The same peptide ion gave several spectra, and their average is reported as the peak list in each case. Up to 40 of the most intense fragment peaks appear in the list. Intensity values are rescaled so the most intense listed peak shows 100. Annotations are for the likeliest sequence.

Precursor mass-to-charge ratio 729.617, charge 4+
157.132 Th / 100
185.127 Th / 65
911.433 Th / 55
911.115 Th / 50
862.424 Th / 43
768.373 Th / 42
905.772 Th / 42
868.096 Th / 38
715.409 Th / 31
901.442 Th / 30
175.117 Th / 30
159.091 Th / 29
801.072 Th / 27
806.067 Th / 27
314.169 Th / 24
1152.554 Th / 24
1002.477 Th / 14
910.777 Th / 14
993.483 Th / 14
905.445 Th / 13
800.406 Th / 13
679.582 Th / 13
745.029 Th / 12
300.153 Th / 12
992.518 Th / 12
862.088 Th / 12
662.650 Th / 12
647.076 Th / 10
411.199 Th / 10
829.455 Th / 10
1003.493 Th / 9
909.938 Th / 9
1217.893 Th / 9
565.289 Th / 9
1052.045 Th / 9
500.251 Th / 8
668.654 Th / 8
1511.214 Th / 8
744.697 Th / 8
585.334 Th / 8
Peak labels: y1 = 175.117 | y6 = 715.409 | y7 = 829.455 | y8 = 992.518 | y9++ = 565.289 | y15++ = 1002.477 | y15+++ = 668.654 | y17+++ = 744.697 | y18+++ = 768.373 | y19+++ = 806.067 | y20+++ = 868.096 | y21+++ = 911.115 | b2 = 185.127 | b3 = 314.169 | b4 = 500.251 | y15-H2O++ = 993.483 | a2 = 157.132 | int(LAD) = 300.153 | W immonium = 159.091 | y17+++ isotope = 745.029
Hits:
* ALEWLADIWWDDK(+15.99)KHYNPSLKDR (0.99)
Elemental formula: C135H195N35O38; Calculated monoisotopic mass: 2914.4402 Da; Bonds covered: 11 of 22; Order not fixed by the main ion series: A1-L2, D7-I8, W9-K14, P18-D22

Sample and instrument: Frag. method: HCD.